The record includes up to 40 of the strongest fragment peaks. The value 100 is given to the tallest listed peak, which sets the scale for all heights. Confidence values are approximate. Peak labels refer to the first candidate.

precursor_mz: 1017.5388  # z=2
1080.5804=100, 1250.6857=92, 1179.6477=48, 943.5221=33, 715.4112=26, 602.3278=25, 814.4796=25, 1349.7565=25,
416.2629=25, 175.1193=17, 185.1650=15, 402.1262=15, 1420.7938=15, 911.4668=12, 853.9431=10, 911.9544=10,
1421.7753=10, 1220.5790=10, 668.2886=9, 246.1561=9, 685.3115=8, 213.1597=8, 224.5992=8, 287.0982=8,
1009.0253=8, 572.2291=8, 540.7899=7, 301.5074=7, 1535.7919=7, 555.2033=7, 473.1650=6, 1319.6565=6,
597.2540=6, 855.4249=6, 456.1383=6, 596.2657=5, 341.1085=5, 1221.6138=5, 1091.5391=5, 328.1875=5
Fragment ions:
175.12	y1
246.16	y2
416.26	y4
602.33	y6
715.41	y7
814.48	y8
943.52	y9
1080.58	y10
540.79	y10++
1179.65	y11
1250.69	y12
1349.76	y13
1420.79	y14
853.94	y17++
911.47	y18++
213.16	b2
328.19	b3
685.31	b7
855.42	b9
1091.54	b11
1220.58	b12
1319.66	b13
596.27	b6-H2O
597.25	b6-NH3
668.29	b7-NH3
185.17	a2
1009.03	prec-NH3++
287.10	int(DGN)
402.13	int(DGND)
Suggested sequence: LVDGNDAVAVHEVLGEAVAR
ID confidence: 99%
Alternatives: -
PTMs: none | Chemical formula: C87H144N26O30 | Share of listed intensity explained: 88% | Bonds covered: 14 of 19 | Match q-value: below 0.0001 | Protein's organism: Streptomyces peucetius | Measured neutral mass: 2033.063 Da

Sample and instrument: Sampled organism(s): Streptomyces peucetius subsp. caesius. Protein cleavage by trypsin. Measured on Q Exactive HF (HCD).